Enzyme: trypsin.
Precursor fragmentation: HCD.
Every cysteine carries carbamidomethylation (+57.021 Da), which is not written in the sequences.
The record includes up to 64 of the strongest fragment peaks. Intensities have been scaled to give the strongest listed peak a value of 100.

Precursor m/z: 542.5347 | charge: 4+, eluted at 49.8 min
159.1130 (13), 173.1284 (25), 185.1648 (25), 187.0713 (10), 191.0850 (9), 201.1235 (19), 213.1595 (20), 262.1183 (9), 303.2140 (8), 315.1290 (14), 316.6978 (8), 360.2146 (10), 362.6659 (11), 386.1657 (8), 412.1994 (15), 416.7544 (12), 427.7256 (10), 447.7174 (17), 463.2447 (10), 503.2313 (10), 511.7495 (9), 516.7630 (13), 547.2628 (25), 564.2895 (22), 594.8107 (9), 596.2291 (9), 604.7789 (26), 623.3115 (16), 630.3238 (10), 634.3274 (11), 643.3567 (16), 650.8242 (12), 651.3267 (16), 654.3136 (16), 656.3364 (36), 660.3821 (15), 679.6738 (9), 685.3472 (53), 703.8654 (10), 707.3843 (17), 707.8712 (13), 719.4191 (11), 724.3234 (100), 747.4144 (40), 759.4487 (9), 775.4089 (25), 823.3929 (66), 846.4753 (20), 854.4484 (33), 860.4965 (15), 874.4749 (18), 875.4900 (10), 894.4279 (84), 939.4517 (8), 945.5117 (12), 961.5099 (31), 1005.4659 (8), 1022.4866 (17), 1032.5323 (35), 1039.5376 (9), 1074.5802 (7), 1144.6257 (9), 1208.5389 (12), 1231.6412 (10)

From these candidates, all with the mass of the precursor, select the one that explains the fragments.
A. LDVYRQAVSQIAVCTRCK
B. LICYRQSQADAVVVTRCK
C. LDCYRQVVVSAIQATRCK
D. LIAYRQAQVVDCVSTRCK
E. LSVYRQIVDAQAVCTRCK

E.

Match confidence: firm, 99%
Marked peaks: 173.1284 -> a(2), 185.1648 -> IV-CO internal, 187.0713 -> DA internal, 201.1235 -> b(2), 213.1595 -> IV internal, 315.1290 -> DAQ internal, 362.6659 -> y(5)^2+, 386.1657 -> DAQA internal, 412.1994 -> y(6)^2+, 447.7174 -> y(7)^2+, 463.2447 -> y(3), 503.2313 -> y(8)-NH3^2+, 511.7495 -> y(8)^2+, 547.2628 -> y(9)^2+, 564.2895 -> y(4), 604.7789 -> y(10)^2+, 623.3115 -> y(15)^3+, 654.3136 -> y(11)^2+, 656.3364 -> y(16)^3+, 685.3472 -> y(17)^3+, 719.4191 -> a(6), 724.3234 -> y(5), 747.4144 -> b(6), 823.3929 -> y(6), 860.4965 -> b(7), 894.4279 -> y(7), 1005.4659 -> y(8)-NH3, 1022.4866 -> y(8)